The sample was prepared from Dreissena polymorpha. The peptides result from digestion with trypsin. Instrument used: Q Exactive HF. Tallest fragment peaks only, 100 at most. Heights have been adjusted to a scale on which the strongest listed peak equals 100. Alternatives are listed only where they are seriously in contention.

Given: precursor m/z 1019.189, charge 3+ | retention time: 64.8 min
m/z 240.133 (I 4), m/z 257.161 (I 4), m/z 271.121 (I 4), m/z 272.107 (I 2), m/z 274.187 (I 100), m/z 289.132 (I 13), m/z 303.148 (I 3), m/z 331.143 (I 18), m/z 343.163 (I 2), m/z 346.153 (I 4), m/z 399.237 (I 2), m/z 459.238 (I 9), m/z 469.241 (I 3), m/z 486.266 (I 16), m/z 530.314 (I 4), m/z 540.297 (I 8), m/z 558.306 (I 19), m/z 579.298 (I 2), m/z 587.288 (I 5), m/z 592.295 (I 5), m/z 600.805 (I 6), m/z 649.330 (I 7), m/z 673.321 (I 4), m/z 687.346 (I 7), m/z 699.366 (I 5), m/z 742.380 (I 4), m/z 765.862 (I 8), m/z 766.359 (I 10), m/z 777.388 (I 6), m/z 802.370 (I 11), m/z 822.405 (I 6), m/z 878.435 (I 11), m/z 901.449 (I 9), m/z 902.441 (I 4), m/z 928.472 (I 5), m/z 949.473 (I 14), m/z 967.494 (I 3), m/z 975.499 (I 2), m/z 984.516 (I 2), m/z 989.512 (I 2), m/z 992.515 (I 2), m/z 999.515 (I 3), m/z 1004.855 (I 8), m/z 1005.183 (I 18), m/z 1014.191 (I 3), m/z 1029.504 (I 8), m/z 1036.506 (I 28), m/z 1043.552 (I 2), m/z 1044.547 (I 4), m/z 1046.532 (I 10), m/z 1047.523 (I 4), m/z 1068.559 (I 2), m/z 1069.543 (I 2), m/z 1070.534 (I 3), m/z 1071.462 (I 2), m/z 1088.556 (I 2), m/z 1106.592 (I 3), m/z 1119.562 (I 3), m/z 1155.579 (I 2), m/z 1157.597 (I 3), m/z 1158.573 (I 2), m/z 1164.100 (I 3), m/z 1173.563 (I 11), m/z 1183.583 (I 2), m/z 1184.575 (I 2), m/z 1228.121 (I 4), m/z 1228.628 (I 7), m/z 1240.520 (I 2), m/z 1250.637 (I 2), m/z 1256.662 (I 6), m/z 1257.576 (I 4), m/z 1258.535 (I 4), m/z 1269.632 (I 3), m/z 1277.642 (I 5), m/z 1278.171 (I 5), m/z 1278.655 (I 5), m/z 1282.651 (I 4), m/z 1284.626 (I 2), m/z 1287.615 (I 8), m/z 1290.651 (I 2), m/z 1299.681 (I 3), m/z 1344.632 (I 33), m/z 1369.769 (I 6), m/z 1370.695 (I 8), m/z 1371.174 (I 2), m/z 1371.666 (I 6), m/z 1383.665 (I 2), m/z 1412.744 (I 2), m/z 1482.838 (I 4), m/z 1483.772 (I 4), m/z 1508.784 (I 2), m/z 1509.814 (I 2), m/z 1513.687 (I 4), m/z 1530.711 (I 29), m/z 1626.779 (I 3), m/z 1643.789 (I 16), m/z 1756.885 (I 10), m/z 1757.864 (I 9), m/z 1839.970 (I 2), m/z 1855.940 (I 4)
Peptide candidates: unknown
Precursor neutral mass: 3054.545 Da